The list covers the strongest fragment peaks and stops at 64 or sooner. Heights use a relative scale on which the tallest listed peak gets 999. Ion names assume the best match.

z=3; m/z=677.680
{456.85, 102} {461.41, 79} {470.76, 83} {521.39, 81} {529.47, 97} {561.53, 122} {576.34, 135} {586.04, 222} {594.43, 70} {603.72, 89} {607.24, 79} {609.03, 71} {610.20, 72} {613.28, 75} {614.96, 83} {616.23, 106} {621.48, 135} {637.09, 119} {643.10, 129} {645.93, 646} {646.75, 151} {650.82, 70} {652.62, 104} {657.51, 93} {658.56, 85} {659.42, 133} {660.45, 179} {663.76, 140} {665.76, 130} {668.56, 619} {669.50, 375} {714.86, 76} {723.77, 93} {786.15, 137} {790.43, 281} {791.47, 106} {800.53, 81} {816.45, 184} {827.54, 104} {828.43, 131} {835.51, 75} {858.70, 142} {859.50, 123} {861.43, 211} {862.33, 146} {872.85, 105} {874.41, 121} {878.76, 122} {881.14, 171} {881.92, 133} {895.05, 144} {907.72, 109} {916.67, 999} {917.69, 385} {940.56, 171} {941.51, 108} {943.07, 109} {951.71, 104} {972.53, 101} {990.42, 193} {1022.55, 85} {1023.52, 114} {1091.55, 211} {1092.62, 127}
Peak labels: 461.41 y4, 576.34 y5, 790.43 y7, 861.43 y8, 990.42 y9, 1091.55 y10, 659.42 y12++, 816.45 y15++, 881.14 y16++, 916.67 y17++, 827.54 b8, 940.56 b9, 470.76 b9++, 521.39 b10++, 621.48 b12++, 786.15 b15++, 878.76 b17++, 943.07 b18++, 791.47 y7 isotope, 862.33 y8 isotope, 941.51 b9 isotope, 1092.62 y10 isotope
Candidate peptides:
1. AKAEADKIITEADVDNAEK 0.99
Calculated mass: 2030.0168 Da | Explained intensity: 40% | Cleavages seen: 13 of 18 | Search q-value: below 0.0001 | Neutral mass: 2030.018 Da

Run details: Organisms in this study: Bathymodiolus thermophilus and Bathymodiolus azoricus. Experimental condition: material: gill tissue. The proteins underwent trypsin digestion. Fragment masses are of low resolution, good to about 0.5 m/z.